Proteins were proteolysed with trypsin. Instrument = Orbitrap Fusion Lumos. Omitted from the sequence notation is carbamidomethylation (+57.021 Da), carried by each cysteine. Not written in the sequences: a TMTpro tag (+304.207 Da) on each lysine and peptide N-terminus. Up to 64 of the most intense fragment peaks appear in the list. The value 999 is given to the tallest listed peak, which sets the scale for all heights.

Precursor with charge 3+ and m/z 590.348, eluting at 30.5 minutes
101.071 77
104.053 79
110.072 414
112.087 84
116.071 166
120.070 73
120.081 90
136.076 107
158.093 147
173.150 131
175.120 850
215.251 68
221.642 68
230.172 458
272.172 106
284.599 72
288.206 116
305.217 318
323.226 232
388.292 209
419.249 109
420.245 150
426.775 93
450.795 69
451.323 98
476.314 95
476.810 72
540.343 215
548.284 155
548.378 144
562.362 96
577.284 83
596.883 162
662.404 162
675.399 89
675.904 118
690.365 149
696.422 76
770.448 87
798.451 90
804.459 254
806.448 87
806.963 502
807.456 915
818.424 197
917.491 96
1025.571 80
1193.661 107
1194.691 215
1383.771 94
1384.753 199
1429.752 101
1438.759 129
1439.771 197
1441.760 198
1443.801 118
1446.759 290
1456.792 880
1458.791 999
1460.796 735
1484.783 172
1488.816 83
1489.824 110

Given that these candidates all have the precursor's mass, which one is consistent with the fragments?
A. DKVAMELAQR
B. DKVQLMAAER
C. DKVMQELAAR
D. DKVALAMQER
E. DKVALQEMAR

B, that is, DKVQLMAAER. Counting the matched b and y ions gives 7 for A, 12 for B, 7 for C, 7 for D and 7 for E.

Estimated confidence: confident
Peak labels: 101.071 = immonium Q; 104.053 = immonium M; 112.087 = immonium R-NH3; 158.093 = y1-NH3; 175.120 = y1; 305.217 = tag ion; 420.245 = b1; 426.775 = b2++; 476.314 = b3++; 540.343 = b4++; 577.284 = y5; 596.883 = b5++; 662.404 = b6++; 675.399 = y9++; 675.904 = y9++ 13C; 690.365 = y6; 818.424 = y7; 917.491 = y8